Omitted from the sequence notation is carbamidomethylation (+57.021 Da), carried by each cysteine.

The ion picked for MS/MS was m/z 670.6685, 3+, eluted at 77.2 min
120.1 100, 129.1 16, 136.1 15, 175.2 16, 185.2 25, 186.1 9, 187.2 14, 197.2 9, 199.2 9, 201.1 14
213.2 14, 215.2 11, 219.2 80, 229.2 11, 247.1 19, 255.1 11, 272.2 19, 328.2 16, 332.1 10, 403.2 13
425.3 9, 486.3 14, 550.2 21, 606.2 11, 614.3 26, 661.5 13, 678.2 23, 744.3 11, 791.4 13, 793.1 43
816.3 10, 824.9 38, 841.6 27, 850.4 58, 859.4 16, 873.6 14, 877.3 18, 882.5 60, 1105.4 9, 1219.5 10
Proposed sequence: FVDYRPVLDNLQM[Oxidation]MPR
Chance of being right: 0.90
Alternative assignments: FVDYRPVLDNLQMM[Oxidation]PR (0.10)
Modifications: oxidation on M13
Chemical formula: C89H140N24O25S2
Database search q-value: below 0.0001
Taxon: Salmonella phage
Precursor neutral mass: 2008.984 Da
Residues whose order the peaks leave open: F1-V2, Y4-V7, L8-D9
Annotation, assuming the first: 120.1 (imm F); 136.1 (imm Y); 175.2 (y1); 219.2 (a2); 229.2 (b2-H2O); 247.1 (b2); 255.1 (y2-NH3); 272.2 (y2); 403.2 (y3); 550.2 (y4); 678.2 (y5); 791.4 (y6); 824.9 (y13 2+); 859.4 (b7-H2O); 873.6 (y14-H2O 2+); 877.3 (b7); 882.5 (y14 2+); 1105.4 (b9); 1219.5 (b10)

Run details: The sample material stems from Salmonella phage SPN3US. Recorded for this sample: material: cells; medium: M9CA medium with glucose. Cleavage enzyme: trypsin. Instrument for these spectra: Orbitrap Fusion Lumos. Fragment m/z values are accurate only to about 0.5.